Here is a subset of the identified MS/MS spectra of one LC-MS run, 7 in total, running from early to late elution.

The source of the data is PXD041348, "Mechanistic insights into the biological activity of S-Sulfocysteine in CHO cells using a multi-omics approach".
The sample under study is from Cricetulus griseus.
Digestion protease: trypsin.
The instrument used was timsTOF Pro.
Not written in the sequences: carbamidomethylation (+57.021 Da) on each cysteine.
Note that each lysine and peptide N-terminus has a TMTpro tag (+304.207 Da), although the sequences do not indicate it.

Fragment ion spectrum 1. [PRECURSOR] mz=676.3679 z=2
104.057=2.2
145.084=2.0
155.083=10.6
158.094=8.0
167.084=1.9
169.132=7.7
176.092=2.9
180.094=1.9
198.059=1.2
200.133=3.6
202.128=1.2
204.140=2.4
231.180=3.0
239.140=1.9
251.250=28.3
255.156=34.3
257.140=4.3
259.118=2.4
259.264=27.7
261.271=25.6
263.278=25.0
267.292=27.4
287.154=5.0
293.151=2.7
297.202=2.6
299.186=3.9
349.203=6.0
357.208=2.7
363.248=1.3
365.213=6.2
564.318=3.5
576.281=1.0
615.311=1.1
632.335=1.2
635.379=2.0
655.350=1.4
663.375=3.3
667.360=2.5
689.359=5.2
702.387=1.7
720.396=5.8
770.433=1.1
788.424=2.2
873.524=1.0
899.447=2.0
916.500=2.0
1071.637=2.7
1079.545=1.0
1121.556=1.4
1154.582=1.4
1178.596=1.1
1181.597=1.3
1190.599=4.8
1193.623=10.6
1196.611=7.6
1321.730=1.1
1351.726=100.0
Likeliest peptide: MQVGPVSSSR [probable]
Share of listed intensity explained: 33%
Bonds covered: 4 of 9
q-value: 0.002
Protein: Elongator complex protein 4 (Elp4, A0A9J7JU71)
Labelled peaks: y(6)+ = 632.335, y(7)+ = 689.359, y(8)+ = 788.424, y(9)+ = 916.500, b(2)+ = 564.318, b(3)+ = 663.375, b(4)+ = 720.396, y(1)-NH3+ = 158.094, y(6)-NH3+ = 615.311, y(9)-NH3+ = 899.447, b(4)-H2O+ = 702.387, a(3)+ = 635.379, precursor-H2O++ = 667.360, precursor+ = 1351.726

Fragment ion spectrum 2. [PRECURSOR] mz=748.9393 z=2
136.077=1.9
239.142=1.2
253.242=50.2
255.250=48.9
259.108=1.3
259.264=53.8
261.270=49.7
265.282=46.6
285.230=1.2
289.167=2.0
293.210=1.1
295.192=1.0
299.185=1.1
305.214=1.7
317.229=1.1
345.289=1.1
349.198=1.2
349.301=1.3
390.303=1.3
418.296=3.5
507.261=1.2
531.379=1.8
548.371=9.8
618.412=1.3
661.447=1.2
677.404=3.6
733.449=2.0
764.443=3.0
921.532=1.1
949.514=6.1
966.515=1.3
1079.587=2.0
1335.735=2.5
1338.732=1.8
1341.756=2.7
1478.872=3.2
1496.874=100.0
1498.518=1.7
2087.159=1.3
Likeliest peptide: LLSDSEPK [probable]
Share of listed intensity explained: 33%
Bonds covered: 6 of 7
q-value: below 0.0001
Labelled peaks: y(2)+ = 548.371, y(3)+ = 677.404, y(4)+ = 764.443, y(6)+ = 966.515, y(7)+ = 1079.587, b(1)+ = 418.296, b(2)+ = 531.379, b(3)+ = 618.412, b(4)+ = 733.449, b(6)+ = 949.514, a(1)+ = 390.303, precursor+ = 1496.874, cleaved tag = 305.214

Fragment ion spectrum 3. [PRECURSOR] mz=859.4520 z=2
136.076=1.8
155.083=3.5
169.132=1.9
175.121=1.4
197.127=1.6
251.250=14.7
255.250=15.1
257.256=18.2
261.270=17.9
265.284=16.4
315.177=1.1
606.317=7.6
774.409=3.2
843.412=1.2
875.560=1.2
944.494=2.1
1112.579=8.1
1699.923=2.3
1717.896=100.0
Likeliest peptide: WDPAPGPVQQYR [probable]
Share of listed intensity explained: 57%
Bonds covered: 3 of 11
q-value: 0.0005
Labelled peaks: y(1)+ = 175.121, y(8)+ = 944.494, y(10)+ = 1112.579, b(2)+ = 606.317, b(4)+ = 774.409, precursor+ = 1717.896, imm Y = 136.076

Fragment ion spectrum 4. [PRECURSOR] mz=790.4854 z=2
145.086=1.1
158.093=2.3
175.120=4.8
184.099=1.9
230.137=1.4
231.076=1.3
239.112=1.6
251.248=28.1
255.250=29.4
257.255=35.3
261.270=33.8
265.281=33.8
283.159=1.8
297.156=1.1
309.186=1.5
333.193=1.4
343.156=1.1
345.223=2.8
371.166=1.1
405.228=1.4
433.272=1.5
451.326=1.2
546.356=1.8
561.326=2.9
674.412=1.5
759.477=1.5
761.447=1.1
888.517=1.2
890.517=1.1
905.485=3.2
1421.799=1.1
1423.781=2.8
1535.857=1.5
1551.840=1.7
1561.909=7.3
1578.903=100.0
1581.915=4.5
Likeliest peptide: QILNDQLK [probable]
Share of listed intensity explained: 2%
Bonds covered: 4 of 7
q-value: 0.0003
Labelled peaks: y(1)+ = 451.326, b(1)+ = 433.272, b(2)+ = 546.356, b(5)+ = 888.517
Probable second peptide in the scan: QQISLATQMVR, charge 2, m/z 789.95; its peaks: y(1)+ = 175.120, y(3)+ = 405.228, b(3)+ = 674.412, b(4)+ = 761.447, y(8)+ = 905.485

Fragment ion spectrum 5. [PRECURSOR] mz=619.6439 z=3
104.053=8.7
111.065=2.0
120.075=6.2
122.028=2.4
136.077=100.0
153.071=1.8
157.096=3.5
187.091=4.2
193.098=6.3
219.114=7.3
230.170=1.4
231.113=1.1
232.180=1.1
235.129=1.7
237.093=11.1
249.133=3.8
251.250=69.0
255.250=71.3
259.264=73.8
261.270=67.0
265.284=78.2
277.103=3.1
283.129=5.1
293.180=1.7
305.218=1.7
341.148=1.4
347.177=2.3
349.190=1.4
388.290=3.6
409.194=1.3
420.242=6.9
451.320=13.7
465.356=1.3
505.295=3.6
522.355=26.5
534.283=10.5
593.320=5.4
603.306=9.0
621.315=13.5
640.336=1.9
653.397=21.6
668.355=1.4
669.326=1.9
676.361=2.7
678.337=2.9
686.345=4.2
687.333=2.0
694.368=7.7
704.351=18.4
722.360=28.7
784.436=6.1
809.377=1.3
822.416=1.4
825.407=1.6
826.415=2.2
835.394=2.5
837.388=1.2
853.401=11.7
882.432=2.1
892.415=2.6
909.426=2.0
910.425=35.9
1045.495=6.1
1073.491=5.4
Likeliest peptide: DNSTMGYMMAK [confident]
Share of listed intensity explained: 43%
Bonds covered: 10 of 10
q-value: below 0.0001
Labelled peaks: y(1)+ = 451.320, y(2)+ = 522.355, y(3)+ = 653.397, y(4)+ = 784.436, b(1)+ = 420.242, b(2)+ = 534.283, b(3)+ = 621.315, b(4)+ = 722.360, b(5)+ = 853.401, b(6)+ = 910.425, b(7)+ = 1073.491, b(3)-H2O+ = 603.306, b(4)-H2O+ = 704.351, b(5)-H2O+ = 835.394, b(6)-H2O+ = 892.415, a(3)+ = 593.320, a(4)+ = 694.368, a(5)+ = 825.407, a(6)+ = 882.432, a(7)+ = 1045.495, imm M = 104.053, imm Y = 136.077

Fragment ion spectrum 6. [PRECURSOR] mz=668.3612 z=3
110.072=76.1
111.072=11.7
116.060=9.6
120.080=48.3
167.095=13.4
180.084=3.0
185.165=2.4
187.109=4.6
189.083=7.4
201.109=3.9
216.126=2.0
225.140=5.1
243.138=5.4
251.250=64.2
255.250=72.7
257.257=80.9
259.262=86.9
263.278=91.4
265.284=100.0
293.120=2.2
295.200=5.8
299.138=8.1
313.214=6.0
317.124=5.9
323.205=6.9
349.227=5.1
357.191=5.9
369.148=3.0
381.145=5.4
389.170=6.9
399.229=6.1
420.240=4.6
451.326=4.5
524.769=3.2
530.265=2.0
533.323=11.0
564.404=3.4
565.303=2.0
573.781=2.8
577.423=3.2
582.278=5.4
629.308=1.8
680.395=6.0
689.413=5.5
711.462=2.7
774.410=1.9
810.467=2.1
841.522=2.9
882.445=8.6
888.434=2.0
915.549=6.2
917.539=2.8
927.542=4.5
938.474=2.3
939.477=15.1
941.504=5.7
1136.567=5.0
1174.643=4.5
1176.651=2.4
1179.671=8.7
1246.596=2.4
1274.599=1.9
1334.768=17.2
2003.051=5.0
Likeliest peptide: DLFSDGHSEFLK [confident]
Share of listed intensity explained: 21%
Bonds covered: 10 of 11
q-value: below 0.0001
Labelled peaks: y(1)+ = 451.326, y(2)+ = 564.404, y(3)+ = 711.462, y(5)+ = 927.542, b(1)+ = 420.240, b(2)+ = 533.323, b(3)+ = 680.395, b(5)+ = 882.445, b(6)+ = 939.477, b(8)++ = 582.278, b(9)-H2O+ = 1274.599, imm H = 110.072, imm F = 120.080

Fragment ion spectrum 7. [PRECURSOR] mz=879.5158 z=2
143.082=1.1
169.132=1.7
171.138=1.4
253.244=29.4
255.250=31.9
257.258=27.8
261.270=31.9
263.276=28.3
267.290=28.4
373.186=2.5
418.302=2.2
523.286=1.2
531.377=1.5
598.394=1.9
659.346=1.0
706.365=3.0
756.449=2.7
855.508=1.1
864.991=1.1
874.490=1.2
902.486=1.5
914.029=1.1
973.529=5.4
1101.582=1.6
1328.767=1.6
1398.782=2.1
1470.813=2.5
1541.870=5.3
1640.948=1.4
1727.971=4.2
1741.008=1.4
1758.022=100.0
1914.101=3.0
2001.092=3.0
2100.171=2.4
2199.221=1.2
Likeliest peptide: LLEENVSAFK [probable]
Share of listed intensity explained: 32%
Bonds covered: 4 of 9
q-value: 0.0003
Labelled peaks: y(2)+ = 598.394, y(4)+ = 756.449, b(1)+ = 418.302, b(2)+ = 531.377, precursor+ = 1758.022
Probable second peptide in the scan: SQDAPVAAGESVVSSVSVAAASDKADGK, charge 4, m/z 879.73; its peaks: b(4)+ = 706.365, b(6)+ = 902.486, b(7)+ = 973.529, b(9)+ = 1101.582, y(7)+ = 1328.767, y(10)+ = 1541.870, y(11)+ = 1640.948, y(12)+ = 1727.971, y(16)+ = 2100.171